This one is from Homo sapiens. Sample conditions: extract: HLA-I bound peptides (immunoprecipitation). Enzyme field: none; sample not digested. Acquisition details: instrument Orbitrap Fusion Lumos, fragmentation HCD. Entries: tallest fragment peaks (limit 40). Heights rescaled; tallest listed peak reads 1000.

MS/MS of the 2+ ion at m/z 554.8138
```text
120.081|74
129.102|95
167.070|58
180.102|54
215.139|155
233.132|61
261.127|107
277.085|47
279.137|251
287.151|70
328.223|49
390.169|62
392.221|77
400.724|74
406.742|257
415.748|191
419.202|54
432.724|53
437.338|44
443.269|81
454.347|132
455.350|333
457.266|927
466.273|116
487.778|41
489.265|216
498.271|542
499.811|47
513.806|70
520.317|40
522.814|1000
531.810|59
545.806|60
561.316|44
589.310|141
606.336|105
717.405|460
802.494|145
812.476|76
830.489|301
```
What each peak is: 120.081 (immonium F) | 215.139 (y_2-CH4SO) | 261.127 (y_2-H2O) | 279.137 (y_2) | 287.151 (b_2-NH3) | 328.223 (y_3-CH4SO) | 392.221 (y_3) | 406.742 (b_7-H2O++) | 415.748 (b_7++) | 419.202 (b_3) | 489.265 (b_8++) | 520.317 (y_4) | 522.814 (precursor-CH4SO++) | 545.806 (precursor-H2O++) | 561.316 (a_5) | 589.310 (b_5) | 717.405 (b_6) | 802.494 (a_7) | 812.476 (b_7-H2O) | 830.489 (b_7)
Rank 1: FRDGLKLM(ox)L (confidence 0.99)
Formula: C50H85N13O13S
Precursor mass error: +1.8 ppm
Backbone bonds with an ion: 5 of 8
Residues whose order the peaks leave open: F1-D3, G4-L5